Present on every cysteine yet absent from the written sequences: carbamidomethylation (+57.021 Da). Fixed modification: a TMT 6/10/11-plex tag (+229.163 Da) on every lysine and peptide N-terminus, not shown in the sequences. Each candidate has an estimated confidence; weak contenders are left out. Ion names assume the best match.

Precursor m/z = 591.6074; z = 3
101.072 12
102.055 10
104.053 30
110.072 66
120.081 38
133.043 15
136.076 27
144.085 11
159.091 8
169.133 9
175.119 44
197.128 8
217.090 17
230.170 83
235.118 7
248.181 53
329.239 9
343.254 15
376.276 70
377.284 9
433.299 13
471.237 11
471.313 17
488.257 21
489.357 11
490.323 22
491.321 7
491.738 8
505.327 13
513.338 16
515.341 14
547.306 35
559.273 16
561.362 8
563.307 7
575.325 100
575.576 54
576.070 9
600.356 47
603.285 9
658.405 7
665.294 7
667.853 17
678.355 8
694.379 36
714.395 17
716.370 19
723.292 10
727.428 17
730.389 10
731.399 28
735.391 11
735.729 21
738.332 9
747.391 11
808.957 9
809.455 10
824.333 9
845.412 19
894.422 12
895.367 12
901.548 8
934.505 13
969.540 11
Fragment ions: 175.119 = y1; 723.292 = y5; 824.333 = y6; 895.367 = y7; 343.254 = b1; 471.313 = b2; 600.356 = b3; 731.399 = b4; 101.072 = Q immonium; 102.055 = E immonium; 104.053 = M immonium; 133.043 = C(cam) immonium; 230.170 = tag ion
Sequence: LQEMM[+15.9949]ATMCQER (favoured, 70%); alternatively LQEM[+15.9949]MATMCQER (outside chance, 25%)

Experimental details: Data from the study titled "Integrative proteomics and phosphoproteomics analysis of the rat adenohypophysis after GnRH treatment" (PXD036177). The sample derives from Rattus norvegicus. Enzyme: trypsin. Setup: Q Exactive HF, HCD.